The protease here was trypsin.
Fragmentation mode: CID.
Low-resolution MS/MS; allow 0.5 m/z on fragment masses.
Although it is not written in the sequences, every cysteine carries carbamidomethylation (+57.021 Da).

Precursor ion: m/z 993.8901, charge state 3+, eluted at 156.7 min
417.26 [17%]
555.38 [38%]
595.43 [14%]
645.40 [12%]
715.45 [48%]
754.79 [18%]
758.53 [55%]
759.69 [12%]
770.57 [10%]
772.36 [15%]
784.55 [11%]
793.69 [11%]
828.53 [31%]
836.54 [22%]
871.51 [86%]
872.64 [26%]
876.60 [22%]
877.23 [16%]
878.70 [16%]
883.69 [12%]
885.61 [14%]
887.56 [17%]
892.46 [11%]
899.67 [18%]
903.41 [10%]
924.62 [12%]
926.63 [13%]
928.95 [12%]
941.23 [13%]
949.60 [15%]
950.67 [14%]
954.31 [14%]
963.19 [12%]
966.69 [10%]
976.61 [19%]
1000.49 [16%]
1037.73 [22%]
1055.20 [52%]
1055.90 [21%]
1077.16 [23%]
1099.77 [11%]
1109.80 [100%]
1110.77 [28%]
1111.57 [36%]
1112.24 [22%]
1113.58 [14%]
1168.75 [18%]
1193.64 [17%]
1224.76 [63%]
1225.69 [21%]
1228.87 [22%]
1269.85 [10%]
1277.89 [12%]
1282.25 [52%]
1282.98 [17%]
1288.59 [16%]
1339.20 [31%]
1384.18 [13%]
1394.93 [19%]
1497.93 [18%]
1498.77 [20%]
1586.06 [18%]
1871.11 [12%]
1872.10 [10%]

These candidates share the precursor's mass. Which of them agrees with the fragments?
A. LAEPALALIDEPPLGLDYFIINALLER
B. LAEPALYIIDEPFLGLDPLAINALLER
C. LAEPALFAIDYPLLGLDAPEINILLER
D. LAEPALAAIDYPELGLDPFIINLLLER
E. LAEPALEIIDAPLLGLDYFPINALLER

Option: B; peptide: LAEPALYIIDEPFLGLDPLAINALLER. b and y ions that find a matching peak: 7 for A, 21 for B, 5 for C, 5 for D and 6 for E.

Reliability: almost certain
Marked peaks:
mz,ion
417.26,y(3)
555.38,y(10)++
595.43,b(6)
715.45,y(6)
754.79,y(14)++
758.53,b(7)
759.69,b(7) 13C
784.55,b(14)-H2O++
793.69,b(14)++
828.53,y(7)
871.51,b(8)
872.64,b(8) 13C
876.60,y(16)++
878.70,b(16)++
899.67,y(8)
941.23,y(17)++
966.69,b(9)-H2O
1055.20,y(19)++
1099.77,b(10)
1109.80,y(10)
1110.77,y(10) 13C
1111.57,y(20)++
1193.64,y(21)++
1224.76,y(11)
1225.69,y(11) 13C
1228.87,b(11)
1282.25,b(24)++
1339.20,b(25)++
1394.93,y(13)
1586.06,b(14)
1871.11,b(17)
1872.10,b(17) 13C